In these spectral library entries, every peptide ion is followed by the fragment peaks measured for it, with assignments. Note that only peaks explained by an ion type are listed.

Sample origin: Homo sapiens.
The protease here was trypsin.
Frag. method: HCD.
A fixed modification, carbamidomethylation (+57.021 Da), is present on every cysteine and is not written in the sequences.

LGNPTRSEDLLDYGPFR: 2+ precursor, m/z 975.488
112.0875[6][immonium R-NH3] 120.0816[12][immonium F] 127.0872[5][GP-CO internal] 136.0763[13][immonium Y] 155.0822[7][GP internal] 157.1087[5][y1-H2O] 158.0931[7][y1-NH3] 171.1132[6][b2]
175.1198[34][y1] 285.1577[7][b3] 305.1621[3][y2-NH3] 402.2148[21][y3-NH3] 459.2367[14][y4-NH3] 476.2645[9][y4] 622.3016[6][y5-NH3] 639.3282[100][y5]
754.3552[5][y6] 867.4416[9][y7] 970.4652[36][b9] 980.5246[24][y8] 1311.6571[33][b12]
ID confidence: 99%

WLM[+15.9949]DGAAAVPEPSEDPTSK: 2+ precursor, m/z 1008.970
129.1021[22][y1-H2O] 130.0866[7][y1-NH3] 147.1128[16][y1] 159.0918[16][immonium W] 217.0821[5][SE internal] 234.1444[6][y2] 242.1505[4][AAV internal] 263.0694[6][M[+15.9949]D internal]
272.1726[28][a2] 320.0923[5][M[+15.9949]DG internal] 414.2310[5][y4-H2O] 429.1604[15][PSED internal] 432.2446[52][y4] 447.2073[9][b3] 547.2727[6][y5] 626.2949[5][b6-CH4SO]
655.2555[14][PEPSED internal] 672.2834[5][b6-H2O] 743.3104[5][b7-H2O] 860.4016[42][y8] 931.4348[6][b9] 1000.4502[5][prec-NH3++] 1086.4943[100][y10] 1256.5872[19][y12]
1327.6276[8][y13]
ID confidence: 99%

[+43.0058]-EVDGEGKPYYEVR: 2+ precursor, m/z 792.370
173.0554[23][b1] 175.1192[3][y1] 186.1230[9][GK internal] 187.0702[4][GE internal] 272.1234[9][b2] 274.1860[20][y2] 302.0966[4][DGE internal] 599.2977[7][y10++]
656.8107[16][y11++] 783.8535[24][prec-NH3++] 826.4075[100][y6] 1011.5233[31][y8] 1197.5903[8][y10] 1312.6093[9][y11]
ID confidence: 99%

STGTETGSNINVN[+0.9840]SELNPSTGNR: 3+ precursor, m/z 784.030
161.0922[2][a2] 175.1192[3][y1] 186.1239[6][NV-CO internal] 189.0868[5][b2] 214.1194[3][NV internal] 228.1351[6][NI internal] 314.0986[5][N[+0.9840]SE-H2O internal] 316.1621[24][y6++]
332.1095[5][N[+0.9840]SE internal] 346.1828[7][y3] 347.1538[4][b4] 373.1842[2][y7++] 447.2301[8][y4] 458.1871[6][b5-H2O] 476.1999[6][b5] 534.2640[11][y5]
559.2364[9][b6-H2O] 577.2478[4][b6] 613.3024[4][y6-H2O] 614.2959[2][y6-NH3] 631.3173[100][y6] 644.8097[7][y12++] 703.2907[3][b8-H2O] 728.3411[3][y7-NH3]
745.3598[50][y7] 817.3359[4][b9-H2O] 818.3230[3][b9-NH3] 835.3437[7][b9] 858.4465[19][y8] 930.4200[6][b10-H2O] 948.4285[12][b10] 987.4822[12][y9]
993.4676[6][y19-H2O++] 1044.4669[3][b11-H2O] 1045.4529[6][b11-NH3] 1062.4749[9][b11] 1074.5302[6][y10] 1143.5284[5][b12-H2O] 1144.5254[5][b12-NH3] 1161.5439[11][b12]
1171.5332[3][y11-H2O] 1172.5046[6][y11-NH3] 1189.5466[39][y11] 1288.6301[7][y12] 1402.6664[4][y13]
ID confidence: 99%